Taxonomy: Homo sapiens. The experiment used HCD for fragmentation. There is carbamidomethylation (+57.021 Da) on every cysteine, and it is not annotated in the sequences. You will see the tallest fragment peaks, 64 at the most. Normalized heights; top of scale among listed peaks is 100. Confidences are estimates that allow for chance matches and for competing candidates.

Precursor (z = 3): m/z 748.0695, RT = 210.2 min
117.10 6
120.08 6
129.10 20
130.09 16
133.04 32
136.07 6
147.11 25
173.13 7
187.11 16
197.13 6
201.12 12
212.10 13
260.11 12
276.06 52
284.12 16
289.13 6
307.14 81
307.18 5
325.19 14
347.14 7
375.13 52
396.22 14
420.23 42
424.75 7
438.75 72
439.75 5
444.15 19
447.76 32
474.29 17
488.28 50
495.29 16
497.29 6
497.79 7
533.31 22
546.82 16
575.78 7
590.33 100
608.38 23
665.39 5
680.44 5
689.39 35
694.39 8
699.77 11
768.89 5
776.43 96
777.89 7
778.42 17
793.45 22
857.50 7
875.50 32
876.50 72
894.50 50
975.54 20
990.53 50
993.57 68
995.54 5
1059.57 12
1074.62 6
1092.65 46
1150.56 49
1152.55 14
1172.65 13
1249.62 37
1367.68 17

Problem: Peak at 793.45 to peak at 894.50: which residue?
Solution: The match is threonine (T): gap 101.05, residue mass 101.05.

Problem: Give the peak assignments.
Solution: y1-H2O = 129.10 | y1-NH3 = 130.09 | Imm-C(cam) = 133.04 | y1 = 147.11 | internal TV-CO = 173.13 | internal VS = 187.11 | b2 = 197.13 | internal TV = 201.12 | internal VC = 260.11 | internal CD = 276.06 | y2-H2O = 289.13 | y2 = 307.14 | internal VCD = 375.13 | internal PIGQ = 396.22 | y3 = 420.23 | b5 = 495.29 | y4 = 533.31 | y10 2+ = 575.78 | y5 = 590.33 | b6 = 608.38 | b7 = 665.39 | y6 = 689.39 | y7 = 776.43 | b8 = 793.45 | y8-H2O = 857.50 | y8 = 875.50 | b9-H2O = 876.50 | b9 = 894.50 | b10-H2O = 975.54 | y9 = 990.53 | b10 = 993.57 | b11-H2O = 1074.62 | b11 = 1092.65 | y10 = 1150.56 | y11 = 1249.62 | b13 = 1367.68

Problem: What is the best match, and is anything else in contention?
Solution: VPIGQLGQTVVCDVSVGLICK
P(correct): 98%

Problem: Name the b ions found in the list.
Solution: b2, b5, b6, b7, b8, b9, b10, b11 and b13.